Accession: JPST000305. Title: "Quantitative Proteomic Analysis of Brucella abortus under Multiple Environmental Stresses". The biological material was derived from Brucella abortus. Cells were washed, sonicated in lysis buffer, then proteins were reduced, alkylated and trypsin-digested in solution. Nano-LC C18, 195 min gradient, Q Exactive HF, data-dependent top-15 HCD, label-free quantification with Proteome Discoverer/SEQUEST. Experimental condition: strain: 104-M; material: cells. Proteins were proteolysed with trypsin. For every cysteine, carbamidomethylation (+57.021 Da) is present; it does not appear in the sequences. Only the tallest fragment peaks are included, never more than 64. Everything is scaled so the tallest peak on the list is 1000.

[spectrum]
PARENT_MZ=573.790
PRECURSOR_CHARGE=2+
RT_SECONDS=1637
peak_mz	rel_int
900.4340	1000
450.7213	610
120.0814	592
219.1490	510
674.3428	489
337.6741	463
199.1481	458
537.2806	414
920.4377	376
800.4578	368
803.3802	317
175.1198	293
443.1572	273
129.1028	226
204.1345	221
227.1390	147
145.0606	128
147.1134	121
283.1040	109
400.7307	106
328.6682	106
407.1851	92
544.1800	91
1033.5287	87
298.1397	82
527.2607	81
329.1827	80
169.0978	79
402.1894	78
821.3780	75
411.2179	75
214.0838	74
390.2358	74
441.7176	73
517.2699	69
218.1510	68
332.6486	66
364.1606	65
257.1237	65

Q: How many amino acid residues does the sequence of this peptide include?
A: Length: 9 residues.

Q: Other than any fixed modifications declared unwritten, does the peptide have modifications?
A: No, none.

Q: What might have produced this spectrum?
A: {"FVPEHTNFR": "99%"}

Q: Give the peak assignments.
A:
| m/z | ion |
|---|---|
| 120.0814 | F immonium |
| 175.1198 | y1+ |
| 219.1490 | a2+ |
| 328.6682 | y5-H2O++ |
| 337.6741 | y5++ |
| 364.1606 | int. PEH |
| 402.1894 | y6++ |
| 441.7176 | y7-H2O++ |
| 450.7213 | y7++ |
| 537.2806 | y4+ |
| 674.3428 | y5+ |
| 803.3802 | y6+ |
| 900.4340 | y7+ |

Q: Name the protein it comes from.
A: Multifunctional fusion protein (secF, Q57CH6), residues 534 to 542.

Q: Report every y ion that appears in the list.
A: y1, y4, y5, y6 and y7.

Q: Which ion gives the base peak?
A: The ion observed at m/z 900.4340 is y7+. It represents the last 7 residues (PEHTNFR), charge 1+.

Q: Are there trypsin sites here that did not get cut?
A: No.